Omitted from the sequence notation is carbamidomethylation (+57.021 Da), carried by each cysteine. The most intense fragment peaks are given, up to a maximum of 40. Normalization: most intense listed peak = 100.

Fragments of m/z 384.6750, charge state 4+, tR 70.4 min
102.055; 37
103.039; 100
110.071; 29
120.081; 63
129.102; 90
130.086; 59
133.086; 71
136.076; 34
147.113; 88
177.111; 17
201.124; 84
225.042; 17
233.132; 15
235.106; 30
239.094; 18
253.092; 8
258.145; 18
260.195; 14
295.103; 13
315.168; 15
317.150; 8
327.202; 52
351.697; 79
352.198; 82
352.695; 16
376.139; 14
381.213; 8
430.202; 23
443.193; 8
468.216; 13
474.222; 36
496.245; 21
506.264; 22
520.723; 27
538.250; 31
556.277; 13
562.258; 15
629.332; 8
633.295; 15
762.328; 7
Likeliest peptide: N(+0.98)FREEPEHDFSK
Estimated confidence: near certain, 99%
Modified residues: deamidation on N1
Molecular formula: C67H94N18O24
Mass error: +1.3 ppm
Backbone bonds with an ion: 7 of 11
From protein: Transforming acidic coiled-coil-containing protein 1 (TACC1, O75410)
Residues: 134-145
Species: Homo sapiens
Measured neutral mass: 1534.671 Da
Peak annotations:
- 102.055: imm E
- 110.071: imm H
- 120.081: imm F
- 129.102: y1-H2O
- 130.086: y1-NH3
- 147.113: y1
- 235.106: a2
- 317.150: y5 2+
- 381.213: y3
- 430.202: y7 2+
- 443.193: b7-H2O 2+
- 474.222: y11 3+
- 496.245: y4
- 520.723: b8 2+
- 562.258: internal FREE
- 633.295: y5
- 762.328: y6

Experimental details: Species: Homo sapiens. Sample details: material: colorectal tissue, microdissected cells (FFPE); clinical group: adenoma. The protease used was trypsin. For these spectra the fragmentation method was HCD.